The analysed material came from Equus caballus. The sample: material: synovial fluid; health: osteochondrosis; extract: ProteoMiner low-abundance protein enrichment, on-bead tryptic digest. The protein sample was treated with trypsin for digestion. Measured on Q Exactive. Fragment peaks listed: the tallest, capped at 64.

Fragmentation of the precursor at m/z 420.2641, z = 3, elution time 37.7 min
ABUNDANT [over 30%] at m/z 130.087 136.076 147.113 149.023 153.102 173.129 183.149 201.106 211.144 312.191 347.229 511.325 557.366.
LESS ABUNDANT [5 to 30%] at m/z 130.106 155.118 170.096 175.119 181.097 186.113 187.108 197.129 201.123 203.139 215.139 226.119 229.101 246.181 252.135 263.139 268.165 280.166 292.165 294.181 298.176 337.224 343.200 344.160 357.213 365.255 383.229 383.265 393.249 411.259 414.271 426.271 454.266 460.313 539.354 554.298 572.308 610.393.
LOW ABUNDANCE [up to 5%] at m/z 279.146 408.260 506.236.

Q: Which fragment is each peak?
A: 130.087 = y(1)-NH3; 136.076 = imm. Y; 147.113 = y(1); 246.181 = y(2); 280.166 = internal PIS-H2O; 292.165 = b(2); 294.181 = internal PIT-H2O; 298.176 = internal PIS; 312.191 = internal PIT; 343.200 = b(6)-NH3^2; 347.229 = y(3); 411.259 = internal PISI; 426.271 = internal KPIS; 460.313 = y(4); 539.354 = y(5)-H2O; 557.366 = y(5); 572.308 = b(5)-NH3

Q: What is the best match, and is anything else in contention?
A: YKPISIPITVK (confidence 0.99)